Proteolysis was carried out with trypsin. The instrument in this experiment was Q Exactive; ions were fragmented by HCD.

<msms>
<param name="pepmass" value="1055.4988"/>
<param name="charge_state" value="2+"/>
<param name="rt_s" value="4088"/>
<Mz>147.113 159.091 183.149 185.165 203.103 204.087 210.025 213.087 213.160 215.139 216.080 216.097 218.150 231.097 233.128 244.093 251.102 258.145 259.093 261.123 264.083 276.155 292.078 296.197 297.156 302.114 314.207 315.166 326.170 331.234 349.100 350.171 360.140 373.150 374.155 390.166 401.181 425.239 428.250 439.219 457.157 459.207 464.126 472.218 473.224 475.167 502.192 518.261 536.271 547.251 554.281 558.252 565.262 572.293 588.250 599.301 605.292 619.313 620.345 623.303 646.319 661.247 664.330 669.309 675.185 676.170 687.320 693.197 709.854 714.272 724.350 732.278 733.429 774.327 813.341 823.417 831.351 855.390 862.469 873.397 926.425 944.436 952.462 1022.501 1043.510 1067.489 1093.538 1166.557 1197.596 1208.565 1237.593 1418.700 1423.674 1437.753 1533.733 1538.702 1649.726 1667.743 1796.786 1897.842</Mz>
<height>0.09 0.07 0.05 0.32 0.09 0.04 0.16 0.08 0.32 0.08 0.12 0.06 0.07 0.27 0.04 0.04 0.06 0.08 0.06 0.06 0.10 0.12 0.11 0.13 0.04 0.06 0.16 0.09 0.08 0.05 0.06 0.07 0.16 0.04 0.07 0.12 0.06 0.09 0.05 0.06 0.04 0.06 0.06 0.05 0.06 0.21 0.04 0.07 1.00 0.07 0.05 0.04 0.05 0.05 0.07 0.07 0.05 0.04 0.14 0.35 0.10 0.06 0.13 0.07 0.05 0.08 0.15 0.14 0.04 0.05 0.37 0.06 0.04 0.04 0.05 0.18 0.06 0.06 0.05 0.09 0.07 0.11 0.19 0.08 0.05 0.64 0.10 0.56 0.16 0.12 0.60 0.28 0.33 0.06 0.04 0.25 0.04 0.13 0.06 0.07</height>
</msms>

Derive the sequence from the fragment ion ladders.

The neutral mass calculated from the precursor m/z 1055.4988 and charge 2+ is 2108.983 Da.

y ions read from the C-terminal end; the starting point is water plus a proton (19.018):
y1 147.113: +128.095 = K
y2 276.155: +129.042 = E
y3 439.219: +163.064 = Y
y4 536.271: +97.052 = P
y5 623.303: +87.032 = S
y6 724.350: +101.047 = T
y7 823.417: +99.067 = V
y8 952.462: +129.045 = E
y9 1067.489: +115.027 = D
y10 1166.557: +99.068 = V
y11 1237.593: +71.036 = A
y12 1423.674: +186.081 = W
y13 1538.702: +115.028 = D
y14 1667.743: +129.041 = E
y15 1796.786: +129.043 = E
y16 1897.842: +101.056 = T
Last y ion to whole peptide (MH+): 212.15 = a gap (could be L/I + V, in either order)

b series (read from the N-terminus; start 1.007, a proton):
b2 213.160: +212.153 = a gap (could be L/I + V, in either order)
b3 314.207: +101.047 = T
b5 572.293: +258.086 = maybe E + E
b6 687.320: +115.027 = D
b7 873.397: +186.077 = W
b8 944.436: +71.039 = A
b9 1043.510: +99.074 = V

Putting the steps together: [212.153 Da]TEEDWAVDEVTSPYEK. This is not a full sequence.

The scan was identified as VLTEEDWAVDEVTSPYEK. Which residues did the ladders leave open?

VL accounts for the 212.153 gap (calc. 212.152).
Whole peptide: calculated 2108.979 Da, measured 2108.983.

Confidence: 99%
Interpreted peaks: 147.113 is y(1), 159.091 is Imm-W, 185.165 is a(2), 203.103 is internal-TE-CO, 213.087 is internal-TE-H2O, 213.160 is b(2), 215.139 is internal-LT, 231.097 is internal-TE, 233.128 is internal-PY-CO, 258.145 is y(2)-H2O, 259.093 is internal-EE, 261.123 is internal-PY, 276.155 is y(2), 296.197 is b(3)-H2O, 302.114 is internal-DW, 314.207 is b(3), 360.140 is internal-TEE, 373.150 is internal-DWA, 390.166 is internal-PYE, 425.239 is b(4)-H2O, 439.219 is y(3), 472.218 is internal-DWAV, 473.224 is internal-LTEE, 475.167 is internal-TEED, 502.192 is internal-EDWA, 518.261 is y(4)-H2O, 536.271 is y(4), 554.281 is b(5)-H2O, 572.293 is b(5), 605.292 is y(5)-H2O, 623.303 is y(5), 669.309 is b(6)-H2O, 687.320 is b(6), 724.350 is y(6), 823.417 is y(7), 855.390 is b(7)-H2O, 873.397 is b(7), 926.425 is b(8)-H2O, 944.436 is b(8), 952.462 is y(8), 1043.510 is b(9), 1067.489 is y(9), 1166.557 is y(10), 1237.593 is y(11), 1423.674 is y(12), 1538.702 is y(13), 1649.726 is y(14)-H2O, 1667.743 is y(14), 1796.786 is y(15), 1897.842 is y(16)